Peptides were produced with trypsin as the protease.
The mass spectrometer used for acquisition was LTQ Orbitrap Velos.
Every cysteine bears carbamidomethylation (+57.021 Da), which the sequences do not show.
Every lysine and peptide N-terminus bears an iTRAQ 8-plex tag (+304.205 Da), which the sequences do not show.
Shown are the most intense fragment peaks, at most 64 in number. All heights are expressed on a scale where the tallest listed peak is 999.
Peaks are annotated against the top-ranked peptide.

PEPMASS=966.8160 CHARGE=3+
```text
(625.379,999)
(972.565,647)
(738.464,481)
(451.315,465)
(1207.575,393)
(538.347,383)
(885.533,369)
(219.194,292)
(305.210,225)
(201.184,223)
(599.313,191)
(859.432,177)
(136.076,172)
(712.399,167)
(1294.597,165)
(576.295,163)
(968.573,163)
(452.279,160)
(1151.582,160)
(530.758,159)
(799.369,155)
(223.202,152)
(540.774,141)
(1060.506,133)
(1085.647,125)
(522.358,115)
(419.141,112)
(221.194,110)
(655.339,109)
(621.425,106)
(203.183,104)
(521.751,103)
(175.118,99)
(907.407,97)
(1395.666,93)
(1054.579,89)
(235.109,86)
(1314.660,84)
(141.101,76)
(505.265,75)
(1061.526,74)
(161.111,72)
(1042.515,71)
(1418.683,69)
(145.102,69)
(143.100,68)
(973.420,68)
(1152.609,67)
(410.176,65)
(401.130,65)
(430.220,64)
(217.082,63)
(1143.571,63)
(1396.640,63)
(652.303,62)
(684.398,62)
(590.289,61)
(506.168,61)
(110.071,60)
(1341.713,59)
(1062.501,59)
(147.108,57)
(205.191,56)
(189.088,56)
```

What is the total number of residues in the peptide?
A total of 20 residues.

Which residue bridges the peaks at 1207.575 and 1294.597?
Gap: 87.022 | Match: serine (S) | Residue mass: 87.032

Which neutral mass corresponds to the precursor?
With 1.00728 as the proton mass, (m/z − 1.00728) × 3 = 2897.426 Da.

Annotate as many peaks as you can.
y1 at 451.315; y2 at 538.347; y3 at 625.379; y4 at 738.464; y5 at 885.533; y6 at 972.565; y7 at 1085.647; b1 at 452.279; b2 at 599.313; b3 at 712.399; b4 at 859.432; b6 at 1060.506; b7 at 1207.575; b8 at 1294.597; b7-CH4SO at 1143.571; b10-CH4SO at 1418.683; a3 at 684.398; ST internal at 189.088; DT internal at 217.082; SF internal at 235.109; TSDD internal at 419.141; cleaved tag at 305.210

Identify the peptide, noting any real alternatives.
1) FM[Oxidation]LM[Oxidation]NSFSTSDDTLSFLSSK, 99%

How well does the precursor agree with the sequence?
A theoretical m/z of 966.8169 puts the error at -0.9 ppm.

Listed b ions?
b1, b2, b3, b4, b6, b7 and b8.

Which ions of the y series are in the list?
y1, y2, y3, y4, y5, y6 and y7.

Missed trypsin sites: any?
Count: 0.